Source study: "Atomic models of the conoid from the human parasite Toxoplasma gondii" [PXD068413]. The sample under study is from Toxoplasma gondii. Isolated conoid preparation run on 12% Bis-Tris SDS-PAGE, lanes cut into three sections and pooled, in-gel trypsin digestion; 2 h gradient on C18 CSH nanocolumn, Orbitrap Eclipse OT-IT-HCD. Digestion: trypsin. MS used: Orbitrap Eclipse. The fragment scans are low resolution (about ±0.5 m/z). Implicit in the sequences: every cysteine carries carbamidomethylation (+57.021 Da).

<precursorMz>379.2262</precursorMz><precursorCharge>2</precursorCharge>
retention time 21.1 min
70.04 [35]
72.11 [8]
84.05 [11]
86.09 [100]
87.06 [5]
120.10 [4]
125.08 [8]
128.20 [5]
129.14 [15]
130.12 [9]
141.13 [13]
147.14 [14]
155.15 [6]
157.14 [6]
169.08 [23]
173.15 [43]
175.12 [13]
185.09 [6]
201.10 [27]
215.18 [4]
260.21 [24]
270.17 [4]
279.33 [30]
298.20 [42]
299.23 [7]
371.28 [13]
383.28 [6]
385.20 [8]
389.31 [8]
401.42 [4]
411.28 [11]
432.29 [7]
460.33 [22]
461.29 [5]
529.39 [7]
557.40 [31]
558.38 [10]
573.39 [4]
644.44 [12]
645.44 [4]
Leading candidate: LSPAELK
Match probability: 99%
Competing matches: none
Formula: C34H60N8O11 | Calculated monoisotopic mass: 756.4382 Da | Explained intensity: 55% | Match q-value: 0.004 | Organism: Toxoplasma gondii | Observed mass: 756.438 Da
Ion assignments: 173.15 a2 | 298.20 b3 | 70.04 imm(P) | 557.40 y5 | 279.33 y5++ | 201.10 b2 | 260.21 y2 | 460.33 y4 | 129.14 y1-H2O | 147.14 y1 | 371.28 y3-H2O | 644.44 y6 | 558.38 y5 13C | 389.31 y3 | 461.29 y4 13C | 645.44 y6 13C | 270.17 a3